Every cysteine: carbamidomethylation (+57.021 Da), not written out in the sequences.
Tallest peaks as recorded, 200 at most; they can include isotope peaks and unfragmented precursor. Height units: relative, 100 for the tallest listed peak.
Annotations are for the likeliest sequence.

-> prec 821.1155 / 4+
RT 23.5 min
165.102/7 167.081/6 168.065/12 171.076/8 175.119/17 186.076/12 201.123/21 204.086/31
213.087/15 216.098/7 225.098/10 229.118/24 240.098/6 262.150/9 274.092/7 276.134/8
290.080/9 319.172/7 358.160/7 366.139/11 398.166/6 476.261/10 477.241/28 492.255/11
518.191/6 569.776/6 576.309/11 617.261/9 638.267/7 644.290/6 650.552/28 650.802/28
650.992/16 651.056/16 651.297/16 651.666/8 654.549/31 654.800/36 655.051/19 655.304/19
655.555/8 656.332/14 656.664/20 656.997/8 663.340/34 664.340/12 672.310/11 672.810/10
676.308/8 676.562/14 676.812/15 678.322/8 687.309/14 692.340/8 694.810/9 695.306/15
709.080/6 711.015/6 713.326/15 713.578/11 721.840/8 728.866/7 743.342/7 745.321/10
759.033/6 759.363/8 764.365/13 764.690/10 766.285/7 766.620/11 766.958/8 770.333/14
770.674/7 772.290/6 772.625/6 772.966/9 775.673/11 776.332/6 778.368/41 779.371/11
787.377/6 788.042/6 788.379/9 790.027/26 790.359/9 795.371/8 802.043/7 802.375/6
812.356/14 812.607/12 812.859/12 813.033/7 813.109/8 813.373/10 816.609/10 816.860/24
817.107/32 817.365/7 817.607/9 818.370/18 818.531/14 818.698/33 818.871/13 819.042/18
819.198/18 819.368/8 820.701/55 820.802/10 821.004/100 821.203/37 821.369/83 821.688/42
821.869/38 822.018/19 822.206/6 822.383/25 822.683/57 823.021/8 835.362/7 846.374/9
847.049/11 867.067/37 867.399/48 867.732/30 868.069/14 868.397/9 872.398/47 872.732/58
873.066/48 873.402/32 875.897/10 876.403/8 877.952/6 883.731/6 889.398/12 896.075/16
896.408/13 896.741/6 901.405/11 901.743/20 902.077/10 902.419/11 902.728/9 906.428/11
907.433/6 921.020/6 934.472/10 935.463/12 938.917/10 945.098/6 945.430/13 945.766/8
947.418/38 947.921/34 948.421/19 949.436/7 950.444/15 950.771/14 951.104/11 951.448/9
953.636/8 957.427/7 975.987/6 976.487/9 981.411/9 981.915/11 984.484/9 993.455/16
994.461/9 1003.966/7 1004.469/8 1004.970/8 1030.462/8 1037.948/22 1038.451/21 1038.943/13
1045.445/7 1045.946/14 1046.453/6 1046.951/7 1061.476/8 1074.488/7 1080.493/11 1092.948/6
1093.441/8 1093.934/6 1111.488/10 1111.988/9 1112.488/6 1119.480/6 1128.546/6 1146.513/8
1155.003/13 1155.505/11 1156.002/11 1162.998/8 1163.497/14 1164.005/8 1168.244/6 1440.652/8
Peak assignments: y1 (175.119); a2 (201.123); b2 (229.118); y2 (262.150); b3 (358.160); y4 (477.241); b4 (518.191); y5 (576.309); b5 (617.261); y6 (663.340); y6 iso1 (664.340); b6 (745.321); y7 (778.368); y7 iso1 (779.371); parent-H2O++++ (816.609); parent-NH3++++ (816.860); parent-NH3++++ iso1 (817.107); parent-NH3++++ iso2 (817.365); a7 (818.370); b7 (846.374); y8-NH3 (889.398); y8 (906.428); y8 iso1 (907.433); y17-NH3++ (938.917); y17++ (947.418); y17++ iso1 (947.921); y17++ iso2 (948.421); y9 (993.455); y9 iso1 (994.461); y18++ (1003.966); y18++ iso1 (1004.469); y18++ iso2 (1004.970); y10 (1080.493); y13 (1440.652)
Peptide: VEECVQTSNNNISTQHSCLSSQDSVNTSR
Match confidence: high
Precursor mass error: +0.3 ppm
Matched intensity: 18%
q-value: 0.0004

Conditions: Enzyme: trypsin. Fragmentation = HCD.